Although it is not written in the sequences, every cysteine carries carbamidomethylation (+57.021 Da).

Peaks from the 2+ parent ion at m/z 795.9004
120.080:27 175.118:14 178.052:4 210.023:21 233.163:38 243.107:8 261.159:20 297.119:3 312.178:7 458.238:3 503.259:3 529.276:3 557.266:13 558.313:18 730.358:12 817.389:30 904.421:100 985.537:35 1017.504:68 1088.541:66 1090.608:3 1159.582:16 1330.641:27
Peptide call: FLGNAALSSGDFVHR (secure)
Modified residues: none
Calculated monoisotopic mass: 1589.7950 Da
Matched intensity: 86%
Bonds covered: 10 of 14
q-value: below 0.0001
From protein: Acetolactate synthase (PP_1157, Q877U6)
Position in protein: 245-259
Species: Pseudomonas putida
Measured neutral mass: 1589.786 Da
Order not fixed by the main ion series: F1-L2, G3-N4, G10-D11, F12-V13
Fragment ions:
120.080 27 immonium F
175.118 14 y1
178.052 4 unassigned
210.023 21 unassigned
233.163 38 a2
243.107 8 int GNA
261.159 20 b2
297.119 3 unassigned
312.178 7 y2
458.238 3 unassigned
503.259 3 b5
529.276 3 unassigned
557.266 13 b6-17
558.313 18 y4
730.358 12 y6
817.389 30 y7
904.421 100 y8
985.537 35 unassigned
1017.504 68 y9
1088.541 66 y10
1090.608 3 unassigned
1159.582 16 y11
1330.641 27 y13

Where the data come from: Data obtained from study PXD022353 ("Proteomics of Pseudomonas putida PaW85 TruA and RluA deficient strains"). Sample from Pseudomonas putida KT2440. The protease used was trypsin. Instrument | LTQ Orbitrap XL.